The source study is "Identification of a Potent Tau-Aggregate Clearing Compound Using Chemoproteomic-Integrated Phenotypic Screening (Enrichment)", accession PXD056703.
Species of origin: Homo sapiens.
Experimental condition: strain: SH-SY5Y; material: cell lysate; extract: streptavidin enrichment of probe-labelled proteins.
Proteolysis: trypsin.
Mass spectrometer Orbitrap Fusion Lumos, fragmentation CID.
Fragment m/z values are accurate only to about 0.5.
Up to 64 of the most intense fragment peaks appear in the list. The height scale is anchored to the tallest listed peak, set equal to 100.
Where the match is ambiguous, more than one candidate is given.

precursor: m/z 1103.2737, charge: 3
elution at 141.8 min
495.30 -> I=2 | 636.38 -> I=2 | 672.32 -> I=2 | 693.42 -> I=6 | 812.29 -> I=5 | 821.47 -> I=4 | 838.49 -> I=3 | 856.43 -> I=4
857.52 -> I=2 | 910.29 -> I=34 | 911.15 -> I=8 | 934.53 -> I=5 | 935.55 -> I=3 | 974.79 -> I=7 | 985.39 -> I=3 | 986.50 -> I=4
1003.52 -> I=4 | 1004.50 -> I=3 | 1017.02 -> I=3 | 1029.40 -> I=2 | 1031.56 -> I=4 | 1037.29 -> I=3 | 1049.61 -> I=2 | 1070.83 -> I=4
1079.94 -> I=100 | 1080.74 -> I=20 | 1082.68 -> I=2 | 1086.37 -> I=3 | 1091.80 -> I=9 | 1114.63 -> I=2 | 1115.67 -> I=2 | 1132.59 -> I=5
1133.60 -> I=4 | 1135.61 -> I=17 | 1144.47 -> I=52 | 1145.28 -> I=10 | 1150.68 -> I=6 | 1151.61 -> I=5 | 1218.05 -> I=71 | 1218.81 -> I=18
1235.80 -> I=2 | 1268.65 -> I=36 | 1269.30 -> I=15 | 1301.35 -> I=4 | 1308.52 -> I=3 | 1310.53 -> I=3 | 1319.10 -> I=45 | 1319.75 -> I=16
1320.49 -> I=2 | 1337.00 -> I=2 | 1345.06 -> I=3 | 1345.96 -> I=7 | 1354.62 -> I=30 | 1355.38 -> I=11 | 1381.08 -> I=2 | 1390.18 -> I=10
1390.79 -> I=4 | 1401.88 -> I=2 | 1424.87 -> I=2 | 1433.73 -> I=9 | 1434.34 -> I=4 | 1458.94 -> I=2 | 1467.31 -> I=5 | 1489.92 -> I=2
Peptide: LESLSAATTFEPLEPVK[TMT6plex]DTDIQGFLK[TMT6plex] - almost certain, 99%
Formula: C145[13C]8H245N31[15N]2O47 | Precursor error: -0.4 ppm | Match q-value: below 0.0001 | Precursor neutral mass: 3306.799 Da
Ions assigned: y15++ or b18++ at 1079.94, y17++ at 1218.05, y16++ at 1144.47, y19++ at 1319.10, y18++ at 1268.65, y12++ at 910.29, y20++ at 1354.62, y16-NH3++ or y16-H2O++ at 1135.61, y21++ at 1390.18, y22++ at 1433.73, y13++ at 974.79, y4+ at 693.42, y6+ at 934.53, b10-H2O+ at 1003.52, b9-H2O+ at 856.43, y5+ at 821.47, y6+ isotope at 935.55, b9-H2O+ isotope at 857.52, b23++ at 1337.00, b7+ at 672.32, y3+ at 636.38, y7+ at 1049.61